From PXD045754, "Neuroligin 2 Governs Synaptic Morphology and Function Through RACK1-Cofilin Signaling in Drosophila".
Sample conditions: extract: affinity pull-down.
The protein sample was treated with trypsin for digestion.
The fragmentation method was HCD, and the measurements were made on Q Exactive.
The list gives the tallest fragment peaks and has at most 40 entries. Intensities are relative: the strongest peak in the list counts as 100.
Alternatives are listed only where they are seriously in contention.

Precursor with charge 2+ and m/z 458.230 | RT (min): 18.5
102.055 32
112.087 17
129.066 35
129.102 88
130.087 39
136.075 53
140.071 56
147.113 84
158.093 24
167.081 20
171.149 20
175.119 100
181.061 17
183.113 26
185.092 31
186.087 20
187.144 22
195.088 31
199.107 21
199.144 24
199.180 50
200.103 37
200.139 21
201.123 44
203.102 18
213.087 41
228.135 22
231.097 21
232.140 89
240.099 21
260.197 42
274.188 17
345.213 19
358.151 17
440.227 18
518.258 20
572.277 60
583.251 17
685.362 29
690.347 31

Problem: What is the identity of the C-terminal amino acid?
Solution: R (arginine).

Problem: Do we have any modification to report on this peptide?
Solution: No, there is none to report.

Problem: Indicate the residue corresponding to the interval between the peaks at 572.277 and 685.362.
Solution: Subtraction gives 113.085, which matches the residue mass of leucine or isoleucine (L/I) (113.084).

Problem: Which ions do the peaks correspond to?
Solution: 175.119 y1+, 232.140 y2+, 572.277 y5+, 685.362 y6+, 231.097 b2+, 158.093 y1-NH3+, 440.227 y4-H2O+, 213.087 b2-H2O+, 102.055 a1+, 203.102 a2+, 112.087 immonium R-NH3

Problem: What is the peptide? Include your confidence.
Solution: ETLNPEGR
Probability: 95%

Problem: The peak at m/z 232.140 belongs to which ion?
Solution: m/z 232.140 represents y2+, namely the last 2 residues (GR), charge 1+.